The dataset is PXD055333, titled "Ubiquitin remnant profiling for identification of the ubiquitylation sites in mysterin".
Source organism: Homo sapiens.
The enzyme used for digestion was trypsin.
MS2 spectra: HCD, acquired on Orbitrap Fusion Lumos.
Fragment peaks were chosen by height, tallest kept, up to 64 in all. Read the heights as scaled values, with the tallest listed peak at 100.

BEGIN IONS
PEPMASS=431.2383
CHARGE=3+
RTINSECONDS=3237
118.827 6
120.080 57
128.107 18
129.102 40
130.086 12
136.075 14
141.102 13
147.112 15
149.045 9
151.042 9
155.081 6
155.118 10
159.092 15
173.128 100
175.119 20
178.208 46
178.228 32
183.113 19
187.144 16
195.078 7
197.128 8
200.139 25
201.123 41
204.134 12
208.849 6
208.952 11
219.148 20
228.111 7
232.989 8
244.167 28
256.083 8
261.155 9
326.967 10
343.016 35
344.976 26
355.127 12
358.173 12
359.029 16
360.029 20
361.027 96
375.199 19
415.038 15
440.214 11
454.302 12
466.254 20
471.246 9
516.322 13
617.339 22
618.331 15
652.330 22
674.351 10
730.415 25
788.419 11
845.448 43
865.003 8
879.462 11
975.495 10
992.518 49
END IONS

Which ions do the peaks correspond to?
{"y1": 147.112, "y2": 261.155, "y3": 375.199, "y4": 617.339, "y5": 730.415, "y6": 845.448, "y7": 992.518, "b2": 201.123, "y1-H2O": 129.102, "y1-NH3": 130.086, "y3-NH3": 358.173, "y7-NH3": 975.495, "b2-H2O": 183.113, "a2": 173.128, "imm F": 120.080}

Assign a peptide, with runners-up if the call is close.
VTVFDLK(+114.04)NNK - 0.99

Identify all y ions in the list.
y1, y2, y3, y4, y5, y6 and y7.

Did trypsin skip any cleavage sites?
Missed sites: 0.